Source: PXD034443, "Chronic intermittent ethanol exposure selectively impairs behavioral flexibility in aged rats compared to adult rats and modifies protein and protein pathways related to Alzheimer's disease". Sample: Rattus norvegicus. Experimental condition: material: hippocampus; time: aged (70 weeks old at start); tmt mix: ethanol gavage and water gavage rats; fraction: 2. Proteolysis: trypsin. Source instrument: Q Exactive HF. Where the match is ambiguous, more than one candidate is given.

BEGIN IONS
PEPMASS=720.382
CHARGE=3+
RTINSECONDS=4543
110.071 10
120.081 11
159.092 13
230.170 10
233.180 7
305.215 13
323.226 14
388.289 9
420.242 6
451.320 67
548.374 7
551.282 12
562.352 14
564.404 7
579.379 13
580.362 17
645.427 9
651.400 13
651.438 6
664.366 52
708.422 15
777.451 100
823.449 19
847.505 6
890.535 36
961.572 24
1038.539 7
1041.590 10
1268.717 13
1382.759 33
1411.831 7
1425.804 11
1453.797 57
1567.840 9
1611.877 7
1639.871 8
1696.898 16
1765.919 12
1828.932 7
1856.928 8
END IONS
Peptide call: (+304.21)-DMLLLAC(+57.02)SQDEQK(+304.21)
Certainty: 0.99
Not ruled out: n/a
Modified residues: a TMTpro tag on the N-terminus, carbamidomethylation on C7 and a TMTpro tag on K13
Formula: C79[13C]14H157N19[15N]4O30S2
Theoretical neutral mass: 2158.1259 Da
Matched intensity: 53%
Bond coverage: 11 of 12
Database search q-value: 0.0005
Organism: Rattus norvegicus
Neutral mass: 2158.124 Da
Explained peaks:
777.451 b(4)
451.320 y(1)
664.366 b(3)
890.535 b(5)
961.572 b(6)
823.449 y(4)
708.422 y(3)
562.352 y(2)-NH3
579.379 y(2)
305.215 intact tag
551.282 b(2)
1038.539 y(6)
420.242 b(1)